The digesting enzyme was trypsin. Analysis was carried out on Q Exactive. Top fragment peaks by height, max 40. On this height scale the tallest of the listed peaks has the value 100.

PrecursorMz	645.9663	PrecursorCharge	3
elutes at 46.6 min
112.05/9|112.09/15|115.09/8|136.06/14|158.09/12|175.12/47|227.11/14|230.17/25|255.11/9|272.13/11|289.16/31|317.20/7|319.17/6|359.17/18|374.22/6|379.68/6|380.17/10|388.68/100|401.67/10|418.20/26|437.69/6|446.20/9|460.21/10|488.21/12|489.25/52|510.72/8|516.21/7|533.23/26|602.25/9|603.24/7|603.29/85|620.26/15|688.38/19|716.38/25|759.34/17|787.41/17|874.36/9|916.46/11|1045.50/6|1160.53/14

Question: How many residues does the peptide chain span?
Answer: It contains 15 residues.

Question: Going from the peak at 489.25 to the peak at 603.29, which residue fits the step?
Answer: A residue mass of 114.04, that of asparagine (N), matches the observed gap of 114.04.

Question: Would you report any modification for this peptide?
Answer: Yes. The peptide carries the following: a TMT 6/10/11-plex tag on the N-terminus and deamidation on N9.

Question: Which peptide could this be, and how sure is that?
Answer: (+229.16)-SGDNLAEEN(+0.98)SRDENR, 0.99

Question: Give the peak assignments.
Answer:
175.12	y1
289.16	y2
418.20	y3
533.23	y4
388.68	y6^2
446.20	y7^2
510.72	y8^2
317.20	b1
374.22	b2
489.25	b3
603.29	b4
716.38	b5
787.41	b6
916.46	b7
1045.50	b8
1160.53	b9
158.09	y1-NH3
272.13	y2-NH3
516.21	y4-NH3
759.34	y6-NH3
379.68	y6-H2O^2
380.17	y6-NH3^2
874.36	y7-NH3
437.69	y7-NH3^2
602.25	y10-NH3^2
688.38	a5
359.17	int. N(+0.98)SR
488.21	int. EN(+0.98)SR
112.09	imm. R-NH3
230.17	cleaved tag

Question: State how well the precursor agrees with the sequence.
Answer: Referenced to the computed m/z of 645.9662, the error is +0.1 ppm.